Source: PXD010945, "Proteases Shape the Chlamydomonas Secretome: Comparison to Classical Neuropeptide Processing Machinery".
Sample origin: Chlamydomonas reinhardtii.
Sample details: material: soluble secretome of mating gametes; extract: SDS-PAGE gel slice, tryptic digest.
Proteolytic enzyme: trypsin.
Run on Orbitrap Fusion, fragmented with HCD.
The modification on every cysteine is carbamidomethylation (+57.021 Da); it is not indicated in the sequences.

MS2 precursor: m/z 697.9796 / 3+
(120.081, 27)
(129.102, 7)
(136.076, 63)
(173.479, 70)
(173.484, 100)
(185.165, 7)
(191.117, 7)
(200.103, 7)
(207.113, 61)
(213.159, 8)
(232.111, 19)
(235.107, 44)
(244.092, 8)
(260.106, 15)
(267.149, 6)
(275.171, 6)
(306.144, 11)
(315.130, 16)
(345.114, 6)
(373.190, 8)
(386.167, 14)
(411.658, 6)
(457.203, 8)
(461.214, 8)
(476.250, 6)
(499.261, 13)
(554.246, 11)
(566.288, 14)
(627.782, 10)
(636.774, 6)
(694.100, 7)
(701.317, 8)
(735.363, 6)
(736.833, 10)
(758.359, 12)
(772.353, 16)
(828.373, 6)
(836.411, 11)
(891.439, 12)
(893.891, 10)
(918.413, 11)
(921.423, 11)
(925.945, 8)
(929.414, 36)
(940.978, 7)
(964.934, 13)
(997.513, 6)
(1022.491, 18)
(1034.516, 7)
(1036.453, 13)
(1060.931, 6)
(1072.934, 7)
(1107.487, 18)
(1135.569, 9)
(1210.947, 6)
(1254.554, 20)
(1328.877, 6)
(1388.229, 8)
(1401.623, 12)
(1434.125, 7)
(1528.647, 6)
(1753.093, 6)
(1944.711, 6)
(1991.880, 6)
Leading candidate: YAADQAAFFADYCVSHQK
Confidence: 0.99
Mods: only the fixed ones
Monoisotopic mass: 2090.9156 Da
Error: +0.6 ppm
Bonds covered: 13 of 17
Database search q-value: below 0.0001
Organism: Chlamydomonas reinhardtii
Observed mass: 2090.917 Da
Order taken from the database: D4-Q5, C13-V14, S15-H16, Q17-K18
Annotated peaks:
275.171 y2+
499.261 y4+
758.359 y6+
921.423 y7+
461.214 y7++
1036.453 y8+
1107.487 y9+
554.246 y9++
1254.554 y10+
627.782 y10++
1401.623 y11+
701.317 y11++
736.833 y12++
772.353 y13++
893.891 y15++
929.414 y16++
964.934 y17++
235.107 b2+
306.144 b3+
129.102 y1-H2O+
207.113 a2+
200.103 QA internal
232.111 CV-CO internal
244.092 DQ internal
260.106 CV internal
315.130 ADQ internal
386.167 AADQ internal
120.081 immonium F
136.076 immonium Y